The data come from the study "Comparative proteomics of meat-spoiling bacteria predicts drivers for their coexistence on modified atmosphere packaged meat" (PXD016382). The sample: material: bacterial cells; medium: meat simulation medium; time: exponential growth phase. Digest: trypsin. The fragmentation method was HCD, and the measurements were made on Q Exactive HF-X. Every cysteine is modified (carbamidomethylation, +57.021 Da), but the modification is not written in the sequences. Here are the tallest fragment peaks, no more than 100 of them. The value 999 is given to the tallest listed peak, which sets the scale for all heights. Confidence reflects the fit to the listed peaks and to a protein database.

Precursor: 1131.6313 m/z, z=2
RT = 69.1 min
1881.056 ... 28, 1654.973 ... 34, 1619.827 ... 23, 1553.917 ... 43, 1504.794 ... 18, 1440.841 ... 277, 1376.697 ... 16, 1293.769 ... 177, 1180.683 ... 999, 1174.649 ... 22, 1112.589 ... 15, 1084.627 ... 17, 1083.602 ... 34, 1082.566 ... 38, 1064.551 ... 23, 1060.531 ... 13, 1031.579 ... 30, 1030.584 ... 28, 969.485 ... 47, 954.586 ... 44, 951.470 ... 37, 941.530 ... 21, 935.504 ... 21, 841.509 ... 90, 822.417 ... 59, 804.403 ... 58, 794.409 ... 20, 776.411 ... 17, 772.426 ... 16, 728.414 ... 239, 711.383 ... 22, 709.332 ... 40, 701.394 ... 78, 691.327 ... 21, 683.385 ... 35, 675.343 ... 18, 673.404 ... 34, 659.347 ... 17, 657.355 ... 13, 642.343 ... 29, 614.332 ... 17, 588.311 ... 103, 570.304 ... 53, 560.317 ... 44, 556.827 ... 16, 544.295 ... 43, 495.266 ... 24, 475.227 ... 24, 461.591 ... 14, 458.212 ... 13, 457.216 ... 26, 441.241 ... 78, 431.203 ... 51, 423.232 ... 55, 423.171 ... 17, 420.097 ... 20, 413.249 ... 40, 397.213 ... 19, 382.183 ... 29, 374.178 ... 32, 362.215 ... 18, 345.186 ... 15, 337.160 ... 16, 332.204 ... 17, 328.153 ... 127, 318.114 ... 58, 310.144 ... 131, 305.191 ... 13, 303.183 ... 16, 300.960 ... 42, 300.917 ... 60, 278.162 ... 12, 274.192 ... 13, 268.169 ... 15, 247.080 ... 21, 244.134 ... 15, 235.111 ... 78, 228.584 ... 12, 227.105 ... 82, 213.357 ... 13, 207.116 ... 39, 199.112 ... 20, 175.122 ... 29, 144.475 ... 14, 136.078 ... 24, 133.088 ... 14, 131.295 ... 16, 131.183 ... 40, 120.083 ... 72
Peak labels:
ion	m/z
y(1)	175.122
y(2)	303.183
y(6)	728.414
y(7)	841.509
y(8)	954.586
y(10)	1180.683
y(11)	1293.769
y(12)	1440.841
y(13)	1553.917
y(14)	1654.973
y(16)	1881.056
b(2)	235.111
b(3)	382.183
b(6)	709.332
b(7)	822.417
b(8)	969.485
b(9)	1082.566
y(5)-NH3	614.332
y(6)-NH3	711.383
b(6)-H2O	691.327
b(7)-H2O	804.403
b(8)-H2O	951.470
b(9)-H2O	1064.551
a(2)	207.116
int. PE-CO	199.112
int. PE	227.105
int. PET-H2O	310.144
int. PET	328.153
int. TIF	362.215
int. FPE	374.178
int. PETI	441.241
int. FPET	475.227
int. PETIF	588.311
int. PETIFL	701.394
imm(F)	120.083
imm(Y)	136.078
First choice: AYFPETIFLPEILPSIQQR
Chance of being right: 0.99
PTMs: none
Chemical formula: C108H164N24O29
Theoretical neutral mass: 2261.2096 Da
Error: +17.0 ppm
Taxon: Carnobacterium divergens
Observed mass: 2261.248 Da
Order not shown by the fragments: A1-Y2, P4-E5, P10-E11, P14-Q17